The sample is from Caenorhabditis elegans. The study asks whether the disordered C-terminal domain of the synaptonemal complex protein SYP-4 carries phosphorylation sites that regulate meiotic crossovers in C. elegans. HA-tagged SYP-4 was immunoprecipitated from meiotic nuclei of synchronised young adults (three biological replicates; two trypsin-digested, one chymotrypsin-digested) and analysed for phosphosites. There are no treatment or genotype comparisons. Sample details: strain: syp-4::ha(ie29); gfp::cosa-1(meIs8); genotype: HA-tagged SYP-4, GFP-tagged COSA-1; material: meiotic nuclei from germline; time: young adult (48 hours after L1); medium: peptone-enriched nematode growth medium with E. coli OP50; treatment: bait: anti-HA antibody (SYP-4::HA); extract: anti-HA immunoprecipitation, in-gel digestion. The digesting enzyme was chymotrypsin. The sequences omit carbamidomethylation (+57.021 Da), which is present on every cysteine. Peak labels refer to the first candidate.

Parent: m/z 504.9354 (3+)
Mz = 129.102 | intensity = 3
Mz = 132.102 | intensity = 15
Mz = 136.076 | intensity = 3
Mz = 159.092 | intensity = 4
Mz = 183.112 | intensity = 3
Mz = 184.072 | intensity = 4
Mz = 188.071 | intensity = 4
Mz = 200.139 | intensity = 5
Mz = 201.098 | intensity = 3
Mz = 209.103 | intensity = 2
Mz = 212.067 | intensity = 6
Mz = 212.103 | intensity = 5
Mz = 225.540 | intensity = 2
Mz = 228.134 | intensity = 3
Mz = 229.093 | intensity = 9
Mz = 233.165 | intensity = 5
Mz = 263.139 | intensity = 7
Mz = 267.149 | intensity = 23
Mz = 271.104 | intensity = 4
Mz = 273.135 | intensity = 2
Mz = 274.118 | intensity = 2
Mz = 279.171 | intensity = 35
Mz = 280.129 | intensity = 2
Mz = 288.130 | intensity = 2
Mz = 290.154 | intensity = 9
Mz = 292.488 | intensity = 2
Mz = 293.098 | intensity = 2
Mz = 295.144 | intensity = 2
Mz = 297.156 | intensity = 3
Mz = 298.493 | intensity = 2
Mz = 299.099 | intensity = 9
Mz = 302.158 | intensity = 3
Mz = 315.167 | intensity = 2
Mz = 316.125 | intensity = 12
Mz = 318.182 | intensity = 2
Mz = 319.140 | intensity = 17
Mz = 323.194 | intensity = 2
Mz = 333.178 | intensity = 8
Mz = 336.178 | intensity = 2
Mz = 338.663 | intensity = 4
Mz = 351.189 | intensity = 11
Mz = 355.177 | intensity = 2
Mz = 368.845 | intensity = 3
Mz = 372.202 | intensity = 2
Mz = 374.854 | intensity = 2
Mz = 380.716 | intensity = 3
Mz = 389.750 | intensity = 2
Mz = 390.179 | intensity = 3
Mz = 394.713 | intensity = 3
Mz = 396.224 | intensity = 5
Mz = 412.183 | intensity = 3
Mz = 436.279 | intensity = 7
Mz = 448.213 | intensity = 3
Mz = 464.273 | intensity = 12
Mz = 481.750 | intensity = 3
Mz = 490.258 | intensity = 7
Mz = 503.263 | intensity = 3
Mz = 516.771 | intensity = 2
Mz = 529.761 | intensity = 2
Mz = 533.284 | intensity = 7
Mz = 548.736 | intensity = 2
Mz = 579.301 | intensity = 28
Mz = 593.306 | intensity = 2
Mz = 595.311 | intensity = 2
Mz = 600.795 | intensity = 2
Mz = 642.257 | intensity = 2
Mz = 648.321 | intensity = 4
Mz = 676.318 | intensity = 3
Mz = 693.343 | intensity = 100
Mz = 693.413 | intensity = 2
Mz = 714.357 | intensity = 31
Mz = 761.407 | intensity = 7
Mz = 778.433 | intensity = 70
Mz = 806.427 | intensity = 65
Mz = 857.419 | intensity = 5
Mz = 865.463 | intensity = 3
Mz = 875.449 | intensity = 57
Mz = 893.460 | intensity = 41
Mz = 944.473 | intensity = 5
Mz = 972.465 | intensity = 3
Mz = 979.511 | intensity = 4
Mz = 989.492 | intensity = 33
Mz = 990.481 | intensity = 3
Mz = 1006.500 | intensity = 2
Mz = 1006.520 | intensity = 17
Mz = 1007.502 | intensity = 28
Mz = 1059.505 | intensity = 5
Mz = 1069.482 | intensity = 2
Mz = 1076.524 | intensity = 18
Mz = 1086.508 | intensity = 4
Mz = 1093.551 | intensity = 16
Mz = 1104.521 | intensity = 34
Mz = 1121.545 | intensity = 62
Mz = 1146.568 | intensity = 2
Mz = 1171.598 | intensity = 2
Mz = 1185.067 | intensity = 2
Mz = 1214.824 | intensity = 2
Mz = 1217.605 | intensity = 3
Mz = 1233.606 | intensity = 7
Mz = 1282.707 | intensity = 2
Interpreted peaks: 132.102 -> y1 +L | 279.171 -> y2 +F | 351.189 -> b3 +RGH | 464.273 -> b4 +L | 579.301 -> b5 +D | 290.154 -> b5 2+ | 693.343 -> b6 +N | 806.427 -> b7 +I | 893.460 -> b8 +S | 1007.502 -> b9 +N | 1121.545 -> b10 +N | 333.178 -> b3-H2O | 676.318 -> b6-NH3 | 338.663 -> b6-NH3 2+ | 394.713 -> b7-H2O 2+ | 875.449 -> b8-H2O | 989.492 -> b9-H2O | 990.481 -> b9-NH3 | 1104.521 -> b10-NH3 | 1217.605 -> b11-NH3 | 323.194 -> a3 | 436.279 -> a4 | 778.433 -> a7 | 865.463 -> a8 | 979.511 -> a9 | 1093.551 -> a10 | 200.139 -> int(NI-CO) | 201.098 -> int(NN-CO) | 228.134 -> int(NI) | 229.093 -> int(NN) | 297.156 -> int(NIS-H2O) | 315.167 -> int(NIS) | 316.125 -> int(SNN)
Candidate sequences:
1. RGHLDNISNNLFL [high, 99%]
Modifications: none | Calculated mass: 1511.7845 Da | Mass error: -0.1 ppm | Backbone bonds with an ion: 10 of 12 | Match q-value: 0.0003 | Source protein: Probable aconitate hydratase, mitochondrial (aco-2, P34455) | Position in protein: 601-613 | Measured neutral mass: 1511.784 Da | Stretches of unproven order: R1-H3